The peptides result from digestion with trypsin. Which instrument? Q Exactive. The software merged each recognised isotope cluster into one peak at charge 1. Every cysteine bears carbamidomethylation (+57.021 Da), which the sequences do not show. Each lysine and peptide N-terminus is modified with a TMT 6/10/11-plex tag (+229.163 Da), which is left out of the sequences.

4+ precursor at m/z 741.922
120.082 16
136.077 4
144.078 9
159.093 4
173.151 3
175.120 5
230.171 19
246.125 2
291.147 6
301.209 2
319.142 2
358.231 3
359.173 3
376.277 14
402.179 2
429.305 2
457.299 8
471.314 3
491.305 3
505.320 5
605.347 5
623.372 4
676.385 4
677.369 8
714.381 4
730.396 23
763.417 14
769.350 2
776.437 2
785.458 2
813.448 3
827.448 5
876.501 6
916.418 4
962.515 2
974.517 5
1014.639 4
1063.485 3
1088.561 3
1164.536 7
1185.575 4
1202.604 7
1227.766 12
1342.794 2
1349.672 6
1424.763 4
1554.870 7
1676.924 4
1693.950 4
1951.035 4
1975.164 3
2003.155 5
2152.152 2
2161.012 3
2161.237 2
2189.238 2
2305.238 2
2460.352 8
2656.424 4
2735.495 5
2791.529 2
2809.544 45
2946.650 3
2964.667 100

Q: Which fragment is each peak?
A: 376.277 (y1 +K); 505.320 (y2 +E); 677.369 (y4 +GD); 776.437 (y5 +V); 962.515 (y6 +W); 1951.035 (y14); 301.209 (b1 +A); 1014.639 (b5); 1424.763 (b8 +SCY); 1693.950 (b10 +IR); 2003.155 (b13 +PIV); 2189.238 (b14 +W); 2460.352 (b17 +VGD); 1676.924 (b10-NH3); 1975.164 (a13); 2161.237 (a14); 2964.667 (prec); 136.077 (Imm-Y); 159.093 (Imm-W); 230.171 (tag ion)

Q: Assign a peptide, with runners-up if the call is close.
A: ANKLESCYIRPIVWVGDEK
Confidence in the match: firm
Lower-ranked matches: nothing close

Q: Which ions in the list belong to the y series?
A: y1, y2, y4, y5, y6 and y14.